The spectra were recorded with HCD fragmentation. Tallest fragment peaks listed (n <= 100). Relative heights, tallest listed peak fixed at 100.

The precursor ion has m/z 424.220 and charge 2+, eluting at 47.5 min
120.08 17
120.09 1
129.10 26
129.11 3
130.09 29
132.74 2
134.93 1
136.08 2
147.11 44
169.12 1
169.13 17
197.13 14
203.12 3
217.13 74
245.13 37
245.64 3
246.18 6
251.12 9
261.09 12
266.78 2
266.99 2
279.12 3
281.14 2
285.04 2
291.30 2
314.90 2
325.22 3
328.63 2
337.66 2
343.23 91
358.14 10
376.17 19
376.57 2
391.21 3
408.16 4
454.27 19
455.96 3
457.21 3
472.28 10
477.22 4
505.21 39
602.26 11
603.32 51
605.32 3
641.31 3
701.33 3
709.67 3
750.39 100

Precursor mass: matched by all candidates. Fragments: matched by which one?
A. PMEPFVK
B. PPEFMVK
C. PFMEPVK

C; PFMEPVK.

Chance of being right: 0.90
Fragment matches: 147.11 -> y1, 246.18 -> y2, 343.23 -> y3, 472.28 -> y4, 603.32 -> y5, 750.39 -> y6, 245.13 -> b2, 376.17 -> b3, 505.21 -> b4, 602.26 -> b5, 701.33 -> b6, 129.10 -> y1-H2O, 130.09 -> y1-NH3, 325.22 -> y3-H2O, 454.27 -> y4-H2O, 217.13 -> a2, 477.22 -> a4, 169.13 -> int PV-CO, 197.13 -> int PV, 251.12 -> int FM-CO, 261.09 -> int ME, 279.12 -> int FM, 358.14 -> int MEP, 408.16 -> int FME, 120.08 -> F immonium